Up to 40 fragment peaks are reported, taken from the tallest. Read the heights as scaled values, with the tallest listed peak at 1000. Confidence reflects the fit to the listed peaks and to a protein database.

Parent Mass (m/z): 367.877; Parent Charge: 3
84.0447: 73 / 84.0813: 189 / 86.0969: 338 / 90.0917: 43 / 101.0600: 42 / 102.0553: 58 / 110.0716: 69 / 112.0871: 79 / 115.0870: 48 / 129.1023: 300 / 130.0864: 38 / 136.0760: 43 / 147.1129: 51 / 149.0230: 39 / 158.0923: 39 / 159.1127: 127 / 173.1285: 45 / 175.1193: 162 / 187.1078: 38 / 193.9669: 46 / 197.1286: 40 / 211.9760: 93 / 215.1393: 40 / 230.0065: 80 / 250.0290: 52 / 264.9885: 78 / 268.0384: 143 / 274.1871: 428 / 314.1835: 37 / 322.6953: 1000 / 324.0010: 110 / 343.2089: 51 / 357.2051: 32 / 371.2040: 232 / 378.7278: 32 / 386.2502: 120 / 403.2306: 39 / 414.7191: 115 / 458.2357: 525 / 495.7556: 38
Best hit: SVRDVRDVR (very strong)
Share of listed intensity explained: 56%
Cleavages seen: 6 of 8
Protein's organism: Homo sapiens
Neutral mass: 1100.609 Da
Peaks accounted for: y5(2+) = 322.6953; b4 = 458.2357; y2 = 274.1871; y3-H2O = 371.2040; y1 = 175.1193; a2 = 159.1127; b7(2+) = 414.7191; immonium R-NH3 = 112.0871; b3 = 343.2089; y1-NH3 = 158.0923; b2 = 187.1078; y5-NH3(2+) = 314.1835; b6(2+) = 357.2051

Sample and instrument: Species listed for the study: Homo sapiens and Mus musculus. Enzyme used for proteolysis: trypsin. These spectra were measured on Q Exactive.